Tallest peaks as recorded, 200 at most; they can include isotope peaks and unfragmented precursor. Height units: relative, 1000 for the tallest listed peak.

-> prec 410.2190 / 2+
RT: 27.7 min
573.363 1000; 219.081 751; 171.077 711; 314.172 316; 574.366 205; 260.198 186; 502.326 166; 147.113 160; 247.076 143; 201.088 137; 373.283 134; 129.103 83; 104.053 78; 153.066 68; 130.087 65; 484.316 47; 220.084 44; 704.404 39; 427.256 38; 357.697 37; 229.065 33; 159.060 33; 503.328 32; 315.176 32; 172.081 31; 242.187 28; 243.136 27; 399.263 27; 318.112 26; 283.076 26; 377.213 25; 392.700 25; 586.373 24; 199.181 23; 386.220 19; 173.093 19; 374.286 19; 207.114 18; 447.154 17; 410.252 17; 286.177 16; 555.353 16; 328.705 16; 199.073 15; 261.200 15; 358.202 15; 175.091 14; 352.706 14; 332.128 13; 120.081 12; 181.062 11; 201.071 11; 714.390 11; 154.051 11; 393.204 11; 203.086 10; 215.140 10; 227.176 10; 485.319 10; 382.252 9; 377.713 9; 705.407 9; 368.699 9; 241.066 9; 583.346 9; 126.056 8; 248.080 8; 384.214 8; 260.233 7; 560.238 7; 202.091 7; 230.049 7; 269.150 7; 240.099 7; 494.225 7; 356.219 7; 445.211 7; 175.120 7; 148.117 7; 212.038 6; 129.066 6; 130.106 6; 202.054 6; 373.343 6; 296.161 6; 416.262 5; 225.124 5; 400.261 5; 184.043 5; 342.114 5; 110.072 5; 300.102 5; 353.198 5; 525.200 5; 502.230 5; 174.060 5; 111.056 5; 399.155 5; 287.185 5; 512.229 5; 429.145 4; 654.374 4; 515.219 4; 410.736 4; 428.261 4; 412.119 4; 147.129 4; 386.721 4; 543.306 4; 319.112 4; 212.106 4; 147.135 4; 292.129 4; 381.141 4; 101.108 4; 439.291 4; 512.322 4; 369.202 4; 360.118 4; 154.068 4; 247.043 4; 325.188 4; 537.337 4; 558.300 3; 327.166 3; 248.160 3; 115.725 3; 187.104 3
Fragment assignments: y1 at 147.113, y2 at 260.198, y3 at 373.283, y4 at 502.326, y5 at 573.363, y5²⁺ at 287.185, y6 at 704.404, y6²⁺ at 352.706, b2 at 247.076, b3 at 318.112, b4 at 447.154, b5 at 560.238, y1-H2O at 129.103, y1-NH3 at 130.087, y2-H2O at 242.187, y4-H2O at 484.316, y5-H2O at 555.353, b2-H2O at 229.065, b3-H2O at 300.102, b4-H2O at 429.145, a2 at 219.081, int(AE-CO) at 173.093, int(MA-CO) at 175.091, int(LL-CO) at 199.181, int(AE) at 201.088, int(MA) at 203.086, int(EL-CO) at 215.140, int(EL-H2O) at 225.124, int(LL) at 227.176, int(EL) at 243.136, int(AEL-H2O) at 296.161, int(AEL) at 314.172, int(MAE) at 332.128, int(ELL) at 356.219, int(AELL) at 427.256, int(MAEL) at 445.211, immonium K at 101.108, immonium M at 104.053, y1-H2O iso1 at 130.106, y1 iso1 at 148.117, int(AE) iso1 at 202.091, a2 iso1 at 220.084, b2 iso1 at 248.080, y2 iso1 at 261.200, int(AEL) iso1 at 315.176, y3 iso1 at 374.286, int(AELL) iso1 at 428.261, y4-H2O iso1 at 485.319, y4 iso1 at 503.328, y5 iso1 at 574.366, y6 iso1 at 705.407
Putative peptide: DMAELLK
Estimated confidence: 0.99
Mods: none
Formula: C35H62N8O12S
Monoisotopic mass: 818.4208 Da
Precursor error: +3.2 ppm
Cleavages seen: 6 of 6
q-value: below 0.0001
Source protein: Hydroxylamine reductase (hcp, P31101)
Observed mass: 818.423 Da
Residues whose order the peaks leave open: none

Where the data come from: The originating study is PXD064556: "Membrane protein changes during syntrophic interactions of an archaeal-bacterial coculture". Species listed for the study: Nitratidesulfovibrio vulgaris str. Hildenborough and Methanococcus maripaludis S2. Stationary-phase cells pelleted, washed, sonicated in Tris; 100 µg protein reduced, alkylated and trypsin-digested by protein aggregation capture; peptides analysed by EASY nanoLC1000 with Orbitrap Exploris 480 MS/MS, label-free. Sample conditions: material: whole cells; medium: CCMA medium, anaerobic, 37 °C; time: stationary phase. Proteins were subjected to digestion with trypsin. Acquisition details: instrument Orbitrap Exploris 480, fragmentation HCD.